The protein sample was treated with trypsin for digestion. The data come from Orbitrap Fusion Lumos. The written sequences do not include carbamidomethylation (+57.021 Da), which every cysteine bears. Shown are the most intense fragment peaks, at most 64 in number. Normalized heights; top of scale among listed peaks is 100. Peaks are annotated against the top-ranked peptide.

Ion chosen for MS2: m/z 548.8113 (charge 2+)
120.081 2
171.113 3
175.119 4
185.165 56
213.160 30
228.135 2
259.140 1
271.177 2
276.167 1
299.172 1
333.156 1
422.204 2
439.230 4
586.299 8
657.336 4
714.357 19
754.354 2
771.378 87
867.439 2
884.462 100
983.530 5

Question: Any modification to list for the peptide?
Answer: No modification to report.

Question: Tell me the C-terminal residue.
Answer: Residue: arginine (R).

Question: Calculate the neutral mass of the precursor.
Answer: A neutral mass of 1095.608 Da follows from (m/z − 1.00728) × 2.

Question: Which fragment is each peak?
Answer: 175.119 = y1 | 276.167 = y2 | 439.230 = y3 | 586.299 = y4 | 657.336 = y5 | 714.357 = y6 | 771.378 = y7 | 884.462 = y8 | 983.530 = y9 | 213.160 = b2 | 259.140 = y2-NH3 | 422.204 = y3-NH3 | 754.354 = y7-NH3 | 867.439 = y8-NH3 | 185.165 = a2 | 171.113 = internal-IG | 228.135 = internal-IGG | 299.172 = internal-IGGA | 333.156 = internal-GGAF | 120.081 = Imm-F

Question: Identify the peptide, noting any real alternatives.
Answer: LVIGGAFYTR (confident, 99%)

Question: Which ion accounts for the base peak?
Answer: That peak, m/z 884.462, is y8: the last 8 residues (IGGAFYTR), charge 1+.

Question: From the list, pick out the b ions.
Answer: b2.

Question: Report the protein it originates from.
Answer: chitinase (Fjoh_4757, A5FAK7), residues 248 to 257.

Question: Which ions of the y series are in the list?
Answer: y1, y2, y3, y4, y5, y6, y7, y8 and y9.